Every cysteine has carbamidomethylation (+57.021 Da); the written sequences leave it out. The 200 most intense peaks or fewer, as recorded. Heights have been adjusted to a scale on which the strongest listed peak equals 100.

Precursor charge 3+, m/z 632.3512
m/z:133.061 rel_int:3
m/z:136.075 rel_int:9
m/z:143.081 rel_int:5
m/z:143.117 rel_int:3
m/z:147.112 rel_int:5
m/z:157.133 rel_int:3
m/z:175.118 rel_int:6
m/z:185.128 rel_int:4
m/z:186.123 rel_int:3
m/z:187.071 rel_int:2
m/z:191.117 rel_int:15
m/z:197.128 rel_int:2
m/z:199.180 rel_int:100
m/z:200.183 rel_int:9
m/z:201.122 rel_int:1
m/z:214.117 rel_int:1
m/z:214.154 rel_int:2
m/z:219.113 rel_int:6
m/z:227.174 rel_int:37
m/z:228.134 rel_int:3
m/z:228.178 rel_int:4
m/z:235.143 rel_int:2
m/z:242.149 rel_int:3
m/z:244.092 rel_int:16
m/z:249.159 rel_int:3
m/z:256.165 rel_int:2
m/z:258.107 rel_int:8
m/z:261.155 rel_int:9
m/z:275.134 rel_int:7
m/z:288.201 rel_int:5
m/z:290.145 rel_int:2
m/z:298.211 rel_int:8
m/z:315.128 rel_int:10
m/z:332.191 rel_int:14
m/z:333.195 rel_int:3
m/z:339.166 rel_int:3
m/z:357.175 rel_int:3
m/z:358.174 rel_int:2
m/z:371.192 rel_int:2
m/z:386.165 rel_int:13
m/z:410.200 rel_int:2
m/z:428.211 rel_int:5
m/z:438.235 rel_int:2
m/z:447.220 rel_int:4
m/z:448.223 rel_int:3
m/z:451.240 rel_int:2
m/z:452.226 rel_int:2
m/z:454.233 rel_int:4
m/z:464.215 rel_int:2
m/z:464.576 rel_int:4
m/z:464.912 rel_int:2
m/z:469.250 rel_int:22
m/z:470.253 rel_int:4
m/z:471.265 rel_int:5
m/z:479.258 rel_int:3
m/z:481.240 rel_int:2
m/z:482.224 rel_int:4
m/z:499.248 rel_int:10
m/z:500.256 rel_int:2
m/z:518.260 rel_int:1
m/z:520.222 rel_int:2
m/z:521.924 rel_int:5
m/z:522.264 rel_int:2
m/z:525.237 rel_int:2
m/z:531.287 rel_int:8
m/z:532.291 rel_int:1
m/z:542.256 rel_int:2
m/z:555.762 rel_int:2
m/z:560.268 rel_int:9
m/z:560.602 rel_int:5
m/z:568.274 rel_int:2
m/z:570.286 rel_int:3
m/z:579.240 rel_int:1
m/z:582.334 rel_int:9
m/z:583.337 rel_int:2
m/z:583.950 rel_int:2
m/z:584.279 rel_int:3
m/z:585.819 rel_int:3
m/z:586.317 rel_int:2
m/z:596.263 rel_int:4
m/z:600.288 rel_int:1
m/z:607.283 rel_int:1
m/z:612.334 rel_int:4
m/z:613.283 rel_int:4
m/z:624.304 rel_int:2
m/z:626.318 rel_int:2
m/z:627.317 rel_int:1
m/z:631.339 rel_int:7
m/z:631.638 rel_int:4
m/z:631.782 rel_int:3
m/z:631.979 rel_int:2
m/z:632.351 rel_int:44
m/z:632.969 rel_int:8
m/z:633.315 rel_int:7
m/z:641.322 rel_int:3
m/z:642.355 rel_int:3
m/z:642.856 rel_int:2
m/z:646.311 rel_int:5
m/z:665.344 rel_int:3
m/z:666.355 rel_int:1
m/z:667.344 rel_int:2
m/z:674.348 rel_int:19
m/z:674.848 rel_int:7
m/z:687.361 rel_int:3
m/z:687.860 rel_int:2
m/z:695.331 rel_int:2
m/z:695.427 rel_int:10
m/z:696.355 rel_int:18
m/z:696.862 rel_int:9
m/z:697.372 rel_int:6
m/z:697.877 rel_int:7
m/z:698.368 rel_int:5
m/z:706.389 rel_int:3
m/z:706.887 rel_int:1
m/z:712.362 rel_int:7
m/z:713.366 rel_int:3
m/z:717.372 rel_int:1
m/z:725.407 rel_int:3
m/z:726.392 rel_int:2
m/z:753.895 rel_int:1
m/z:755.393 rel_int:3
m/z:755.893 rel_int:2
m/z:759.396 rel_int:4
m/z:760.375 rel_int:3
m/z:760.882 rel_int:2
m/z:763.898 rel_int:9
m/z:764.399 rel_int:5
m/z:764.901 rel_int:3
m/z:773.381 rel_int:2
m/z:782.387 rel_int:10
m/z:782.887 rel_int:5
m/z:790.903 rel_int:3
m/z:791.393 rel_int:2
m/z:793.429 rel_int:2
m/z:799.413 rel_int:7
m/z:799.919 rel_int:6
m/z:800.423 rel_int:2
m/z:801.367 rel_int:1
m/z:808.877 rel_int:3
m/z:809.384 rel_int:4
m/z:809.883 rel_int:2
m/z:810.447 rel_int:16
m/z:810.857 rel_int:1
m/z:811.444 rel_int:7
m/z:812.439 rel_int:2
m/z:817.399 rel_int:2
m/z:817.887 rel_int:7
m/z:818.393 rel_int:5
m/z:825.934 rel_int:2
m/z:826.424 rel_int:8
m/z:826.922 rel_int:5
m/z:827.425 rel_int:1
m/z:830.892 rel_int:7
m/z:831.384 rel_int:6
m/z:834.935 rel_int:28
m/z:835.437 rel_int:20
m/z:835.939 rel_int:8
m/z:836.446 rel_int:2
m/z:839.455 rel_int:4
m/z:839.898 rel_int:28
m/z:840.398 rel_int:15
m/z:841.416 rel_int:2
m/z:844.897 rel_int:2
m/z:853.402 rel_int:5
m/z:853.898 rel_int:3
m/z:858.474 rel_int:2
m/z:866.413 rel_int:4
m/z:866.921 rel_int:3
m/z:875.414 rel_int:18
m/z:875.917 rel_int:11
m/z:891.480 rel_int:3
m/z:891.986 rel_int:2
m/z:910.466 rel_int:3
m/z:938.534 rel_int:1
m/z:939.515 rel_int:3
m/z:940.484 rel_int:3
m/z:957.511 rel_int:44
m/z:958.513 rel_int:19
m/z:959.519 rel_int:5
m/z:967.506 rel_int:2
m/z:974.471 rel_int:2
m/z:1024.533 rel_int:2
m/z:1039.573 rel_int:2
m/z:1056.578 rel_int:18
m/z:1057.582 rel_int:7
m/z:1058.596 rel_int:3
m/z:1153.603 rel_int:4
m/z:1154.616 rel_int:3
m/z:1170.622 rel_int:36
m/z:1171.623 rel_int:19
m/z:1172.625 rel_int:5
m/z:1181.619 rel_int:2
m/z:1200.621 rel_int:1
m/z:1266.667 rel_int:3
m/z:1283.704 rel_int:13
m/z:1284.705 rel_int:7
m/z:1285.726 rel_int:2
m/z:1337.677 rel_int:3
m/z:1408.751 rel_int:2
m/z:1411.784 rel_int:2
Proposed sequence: LIAADQLNVFDLLHANK (firm)
PTMs: none
Elemental formula: C86H139N23O25
Monoisotopic mass: 1894.0312 Da
Precursor error: +0.3 ppm
Explained intensity: 58%
Bond coverage: 16 of 16
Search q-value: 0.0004
Peaks accounted for: 199.180 = a2, 957.511 = y8, 632.351 = prec+++, 227.174 = b2, 1170.622 = y10, 834.935 = y15++, 469.250 = y4, 835.437 = y15++ M+1, 1171.623 = y10 M+1, 958.513 = y8 M+1, 1056.578 = y9, 810.447 = y7, 244.092 = internal DQ, 332.191 = y3, 1283.704 = y11, 386.165 = internal AADQ, 315.128 = internal ADQ, 261.155 = y2, 763.898 = y13++, 582.334 = y5, 200.183 = a2 M+1, 835.939 = y15++ M+2, 298.211 = b3, 826.424 = y15-NH3++, 258.107 = internal AAD, 799.413 = y14++, 1057.582 = y9 M+1, 697.877 = y12-NH3++, 811.444 = y7 M+1, 1284.705 = y11 M+1, 799.919 = y14++ M+1, 959.519 = y8 M+2, 147.112 = y1, 1172.625 = a11, 143.081 = internal AA, 428.211 = internal ADQL, 826.922 = y15-NH3++ M+1, 764.399 = y13++ M+1, 1153.603 = y10-NH3, 470.253 = y4 M+1, 185.128 = internal IA, 612.334 = b6, 839.455 = b8, 228.178 = b2 M+1, 157.133 = internal IA-CO, 479.258 = y8++, 357.175 = internal DQL, 940.484 = y8-NH3, 1266.667 = y11-NH3, 790.903 = y14-NH3++, 706.389 = y12++, 642.355 = y11++, 228.134 = internal LN, 764.901 = y13++ M+2, 1154.616 = y10-NH3 M+1, 186.123 = internal NV-CO, 242.149 = internal QL, 585.819 = y10++, 891.480 = y16++, 333.195 = y3 M+1, 586.317 = y10++ M+1, 800.423 = y14++ M+2, 825.934 = y15-H2O++, 187.071 = internal AD, 451.240 = y4-H2O, 836.446 = y15++ M+3, 583.337 = y5 M+1, 452.226 = y4-NH3, 642.856 = y11++ M+1, 214.154 = internal QL-CO, 256.165 = internal IAA, 371.192 = internal IAAD, 891.986 = y16++ M+1, 827.425 = y15-NH3++ M+2, 1200.621 = b11, 214.117 = internal NV, 938.534 = b9, 706.887 = y12++ M+1

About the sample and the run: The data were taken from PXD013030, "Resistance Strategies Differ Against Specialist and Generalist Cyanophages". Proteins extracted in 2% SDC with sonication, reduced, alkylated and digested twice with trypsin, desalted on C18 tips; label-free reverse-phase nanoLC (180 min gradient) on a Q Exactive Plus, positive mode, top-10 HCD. Conditions of this sample: organism: Synechococcus; treatment: cyanophage infection. The protease used was trypsin. MS2 fragmentation method: HCD.